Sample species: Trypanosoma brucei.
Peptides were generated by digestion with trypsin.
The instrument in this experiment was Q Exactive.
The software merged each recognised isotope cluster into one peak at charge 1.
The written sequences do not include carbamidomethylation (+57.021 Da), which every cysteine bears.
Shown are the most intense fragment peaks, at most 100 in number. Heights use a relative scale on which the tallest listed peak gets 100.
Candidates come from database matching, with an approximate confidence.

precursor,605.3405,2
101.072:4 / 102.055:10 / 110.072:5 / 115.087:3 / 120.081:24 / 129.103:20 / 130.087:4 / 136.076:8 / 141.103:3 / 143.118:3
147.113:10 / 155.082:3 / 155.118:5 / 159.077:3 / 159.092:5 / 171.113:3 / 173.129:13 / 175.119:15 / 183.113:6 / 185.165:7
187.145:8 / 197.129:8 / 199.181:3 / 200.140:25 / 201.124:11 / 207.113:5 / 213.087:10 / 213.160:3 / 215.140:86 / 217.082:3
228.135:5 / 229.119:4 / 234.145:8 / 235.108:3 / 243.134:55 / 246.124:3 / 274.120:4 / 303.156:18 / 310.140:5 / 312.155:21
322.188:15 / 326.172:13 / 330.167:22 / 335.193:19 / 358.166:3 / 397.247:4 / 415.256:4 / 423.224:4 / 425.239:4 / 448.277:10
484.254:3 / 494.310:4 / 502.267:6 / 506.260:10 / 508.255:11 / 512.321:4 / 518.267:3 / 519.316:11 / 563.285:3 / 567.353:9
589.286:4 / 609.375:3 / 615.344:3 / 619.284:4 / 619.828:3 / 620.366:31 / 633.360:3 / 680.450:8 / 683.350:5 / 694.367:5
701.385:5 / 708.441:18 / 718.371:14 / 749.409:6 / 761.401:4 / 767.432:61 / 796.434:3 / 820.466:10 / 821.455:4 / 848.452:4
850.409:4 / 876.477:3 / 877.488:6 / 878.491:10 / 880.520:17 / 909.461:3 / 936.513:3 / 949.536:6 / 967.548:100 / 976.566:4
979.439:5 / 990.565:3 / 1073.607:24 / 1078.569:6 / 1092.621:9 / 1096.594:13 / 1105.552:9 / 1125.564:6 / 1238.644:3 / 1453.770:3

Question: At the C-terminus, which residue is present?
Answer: K (lysine).

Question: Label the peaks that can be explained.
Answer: y1 +K = 147.113, y2 +S = 234.145, y3 +T = 335.193, y4 +L = 448.277, y5 +A = 519.316, y6 +T = 620.366, y7 +F = 767.432, y8 +L = 880.520, y9 +S = 967.548, y10 +E = 1096.594, b2 +LE = 243.134, b3 +S = 330.167, y1-H2O = 129.103, y1-NH3 = 130.087, y9-H2O = 949.536, b3-H2O = 312.155, b4-H2O = 425.239, a2 = 215.140, int SL-CO = 173.129, int SL-H2O = 183.113, int SL = 201.124, int ES = 217.082, imm(E) = 102.055, imm(F) = 120.081

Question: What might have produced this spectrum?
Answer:
1) LESLFTALTSK - confident

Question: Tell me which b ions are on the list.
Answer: b2 and b3.

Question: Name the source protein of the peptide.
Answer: Proteasome regulatory non-ATP-ase subunit 2 (Tb11.01.0960, Q384A6), residues 131 to 141.

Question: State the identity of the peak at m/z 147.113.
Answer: The peak at m/z 147.113 is the ion y1, which here means the last residue (K), charge 1+.